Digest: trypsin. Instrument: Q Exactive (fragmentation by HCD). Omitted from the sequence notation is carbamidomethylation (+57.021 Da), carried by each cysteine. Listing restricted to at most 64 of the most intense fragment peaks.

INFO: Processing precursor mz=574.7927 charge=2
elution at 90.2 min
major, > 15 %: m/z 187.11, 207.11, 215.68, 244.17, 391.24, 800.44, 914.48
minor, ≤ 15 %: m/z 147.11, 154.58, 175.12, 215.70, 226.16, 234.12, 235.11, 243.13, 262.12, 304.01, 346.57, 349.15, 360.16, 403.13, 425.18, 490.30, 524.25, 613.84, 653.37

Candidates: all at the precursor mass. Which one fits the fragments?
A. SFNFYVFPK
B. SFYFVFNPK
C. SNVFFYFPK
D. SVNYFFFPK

Best fit: A

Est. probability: 0.99
Peak annotations:
* 147.11 = y1
* 207.11 = a2
* 226.16 = y2-H2O
* 234.12 = FN-CO internal
* 235.11 = b2
* 244.17 = y2
* 262.12 = FN internal
* 349.15 = b3
* 391.24 = y3
* 425.18 = NFY internal
* 490.30 = y4
* 524.25 = NFYV internal
* 653.37 = y5
* 800.44 = y6
* 914.48 = y7